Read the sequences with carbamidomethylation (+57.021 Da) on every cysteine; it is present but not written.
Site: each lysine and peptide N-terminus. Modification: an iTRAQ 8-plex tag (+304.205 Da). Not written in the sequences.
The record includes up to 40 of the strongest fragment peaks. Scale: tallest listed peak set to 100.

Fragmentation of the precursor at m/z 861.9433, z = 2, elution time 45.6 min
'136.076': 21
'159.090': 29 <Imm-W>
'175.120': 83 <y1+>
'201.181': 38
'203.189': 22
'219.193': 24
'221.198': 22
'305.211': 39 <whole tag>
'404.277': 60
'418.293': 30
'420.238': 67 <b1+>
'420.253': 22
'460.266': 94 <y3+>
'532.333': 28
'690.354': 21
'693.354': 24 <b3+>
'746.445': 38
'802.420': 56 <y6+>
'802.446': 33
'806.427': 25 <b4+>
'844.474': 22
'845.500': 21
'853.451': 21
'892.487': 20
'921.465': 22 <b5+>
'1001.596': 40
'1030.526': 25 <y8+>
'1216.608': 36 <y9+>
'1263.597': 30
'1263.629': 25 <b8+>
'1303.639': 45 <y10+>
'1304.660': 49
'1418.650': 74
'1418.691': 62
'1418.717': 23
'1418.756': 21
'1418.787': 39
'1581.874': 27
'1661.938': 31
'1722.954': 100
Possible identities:
1. DSWLDNIDWVR (prob. 0.99)
PTMs: only the fixed ones | Elemental formula: C71[13C]7H115N20[15N]O23 | Calculated monoisotopic mass: 1721.8680 Da | Precursor error: +2.4 ppm | Explained intensity: 38% | Cleavages seen: 7 of 10 | Protein match: CD2 antigen cytoplasmic tail-binding protein 2 (Cd2bp2, Q9CWK3) | Residues: 116-126 | Neutral mass: 1721.872 Da | Order not fixed by the main ion series: N6-D8, W9-V10

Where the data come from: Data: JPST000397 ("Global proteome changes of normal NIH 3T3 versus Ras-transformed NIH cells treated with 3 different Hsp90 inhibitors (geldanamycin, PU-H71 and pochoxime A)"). The sample under study is from Mus musculus. Protein cleavage by trypsin. Spectra from TripleTOF 5600.